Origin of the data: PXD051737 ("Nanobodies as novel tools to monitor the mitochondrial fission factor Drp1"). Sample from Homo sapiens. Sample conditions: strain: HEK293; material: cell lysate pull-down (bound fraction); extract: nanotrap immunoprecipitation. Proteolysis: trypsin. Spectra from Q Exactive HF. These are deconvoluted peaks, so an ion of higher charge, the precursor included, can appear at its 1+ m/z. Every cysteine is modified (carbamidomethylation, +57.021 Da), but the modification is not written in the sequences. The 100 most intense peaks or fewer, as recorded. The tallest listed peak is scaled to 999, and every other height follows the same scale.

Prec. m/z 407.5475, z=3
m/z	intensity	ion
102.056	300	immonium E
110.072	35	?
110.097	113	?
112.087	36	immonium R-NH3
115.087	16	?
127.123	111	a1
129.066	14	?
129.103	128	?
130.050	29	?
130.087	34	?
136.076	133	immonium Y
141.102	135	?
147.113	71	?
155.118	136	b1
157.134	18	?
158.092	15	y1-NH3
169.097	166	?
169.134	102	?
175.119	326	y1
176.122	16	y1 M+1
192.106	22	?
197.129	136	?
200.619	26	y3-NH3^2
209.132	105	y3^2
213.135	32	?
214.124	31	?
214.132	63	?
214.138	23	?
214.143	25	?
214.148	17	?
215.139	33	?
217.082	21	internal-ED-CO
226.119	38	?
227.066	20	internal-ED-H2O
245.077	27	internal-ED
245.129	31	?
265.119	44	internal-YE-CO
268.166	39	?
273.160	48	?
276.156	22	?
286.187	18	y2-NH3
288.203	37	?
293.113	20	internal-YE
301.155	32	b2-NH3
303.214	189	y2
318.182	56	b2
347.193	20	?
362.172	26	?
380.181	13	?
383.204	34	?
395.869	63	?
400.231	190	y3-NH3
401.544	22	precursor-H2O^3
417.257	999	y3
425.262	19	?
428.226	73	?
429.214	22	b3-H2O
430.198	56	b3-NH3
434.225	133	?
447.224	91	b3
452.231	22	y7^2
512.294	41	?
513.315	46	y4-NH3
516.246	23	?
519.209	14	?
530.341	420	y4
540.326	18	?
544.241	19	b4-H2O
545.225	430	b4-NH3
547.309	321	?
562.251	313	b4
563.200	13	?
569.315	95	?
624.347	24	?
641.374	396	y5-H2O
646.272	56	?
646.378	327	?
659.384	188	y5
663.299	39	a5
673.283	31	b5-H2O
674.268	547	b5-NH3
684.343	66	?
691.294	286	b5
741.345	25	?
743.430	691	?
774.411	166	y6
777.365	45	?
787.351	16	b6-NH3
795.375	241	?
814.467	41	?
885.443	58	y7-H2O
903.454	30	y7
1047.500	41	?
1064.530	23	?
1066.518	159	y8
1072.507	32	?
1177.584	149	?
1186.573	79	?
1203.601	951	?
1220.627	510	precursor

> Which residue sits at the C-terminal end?
Arginine, R.

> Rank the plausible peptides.
1. [Delta:H(2)C(2)]-KYEDEINKR	90%